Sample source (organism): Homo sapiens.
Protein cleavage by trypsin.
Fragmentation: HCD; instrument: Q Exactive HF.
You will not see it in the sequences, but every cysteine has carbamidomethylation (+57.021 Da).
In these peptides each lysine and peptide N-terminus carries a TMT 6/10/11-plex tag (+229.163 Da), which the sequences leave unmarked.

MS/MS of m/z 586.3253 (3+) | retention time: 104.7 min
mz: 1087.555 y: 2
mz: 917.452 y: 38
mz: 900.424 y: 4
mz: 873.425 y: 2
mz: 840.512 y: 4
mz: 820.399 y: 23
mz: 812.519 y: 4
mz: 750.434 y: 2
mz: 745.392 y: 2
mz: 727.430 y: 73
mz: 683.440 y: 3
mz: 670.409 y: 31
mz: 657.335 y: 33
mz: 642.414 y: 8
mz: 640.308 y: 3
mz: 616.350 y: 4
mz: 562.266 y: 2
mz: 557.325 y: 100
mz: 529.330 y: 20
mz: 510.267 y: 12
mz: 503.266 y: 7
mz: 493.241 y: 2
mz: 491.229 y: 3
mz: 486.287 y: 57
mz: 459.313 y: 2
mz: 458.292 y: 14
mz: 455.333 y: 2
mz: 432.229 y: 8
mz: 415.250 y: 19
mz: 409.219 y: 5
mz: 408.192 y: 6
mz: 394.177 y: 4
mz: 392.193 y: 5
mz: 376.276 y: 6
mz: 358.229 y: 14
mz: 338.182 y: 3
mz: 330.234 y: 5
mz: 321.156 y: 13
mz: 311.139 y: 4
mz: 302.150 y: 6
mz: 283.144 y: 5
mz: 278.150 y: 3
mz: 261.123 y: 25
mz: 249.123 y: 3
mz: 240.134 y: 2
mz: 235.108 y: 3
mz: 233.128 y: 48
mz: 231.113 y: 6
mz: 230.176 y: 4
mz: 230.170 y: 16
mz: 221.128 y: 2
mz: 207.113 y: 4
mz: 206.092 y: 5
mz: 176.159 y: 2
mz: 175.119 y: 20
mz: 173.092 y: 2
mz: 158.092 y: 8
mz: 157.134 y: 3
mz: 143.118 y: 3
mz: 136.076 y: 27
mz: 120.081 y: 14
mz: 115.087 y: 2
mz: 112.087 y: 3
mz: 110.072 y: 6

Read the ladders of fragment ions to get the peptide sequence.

The precursor's neutral mass is 1755.954 Da, given m/z 586.3253 and charge 3+.

From the C-terminus, the y series, with water plus one proton (19.018) as its origin:
y1 175.119: +156.101 = R
y2 338.182: +163.063 = Y
y3 409.219: +71.037 = A
y4 510.267: +101.048 = T
y5 657.335: +147.068 = F
y6 820.399: +163.064 = Y
y7 917.452: +97.053 = P
y9 1087.555: +170.103 = maybe A + V, or G + L/I; order not shown
Step from the final y ion to the whole peptide (MH+): 669.41 = a gap, not read here

From a start of one proton (1.007), the b ions read from the N-terminal end:
b1 358.229: +357.222 = Q with the terminal +229.16
b2 415.250: +57.021 = G
b3 486.287: +71.037 = A
b4 557.325: +71.038 = A
b5 670.409: +113.084 = L/I
b6 727.430: +57.021 = G
b7 840.512: +113.082 = L/I

Assigned peptide QGAAIGIPYFTAYR, theoretical mass 1755.951 Da. Caveat: nothing in these steps tells L from I.

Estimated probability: 99%
Peak assignments:
ion	m/z
y1	175.119
y2	338.182
y3	409.219
y4	510.267
y5	657.335
y6	820.399
y7	917.452
y9	1087.555
b1	358.229
b2	415.250
b3	486.287
b4	557.325
b5	670.409
b6	727.430
b7	840.512
y1-NH3	158.092
y2-NH3	321.156
y3-NH3	392.193
y4-NH3	493.241
y5-NH3	640.308
y7-NH3	900.424
a1	330.234
a3	458.292
a4	529.330
a5	642.414
a7	812.519
internal TA	173.092
internal AY-CO	207.113
internal FT-CO	221.128
internal FT-H2O	231.113
internal PY-CO	233.128
internal AY	235.108
internal FT	249.123
internal PY	261.123
internal YF-CO	283.144
internal YF	311.139
internal PYF	408.192
imm(R-NH3)	112.087
imm(F)	120.081
imm(Y)	136.076
intact tag	230.170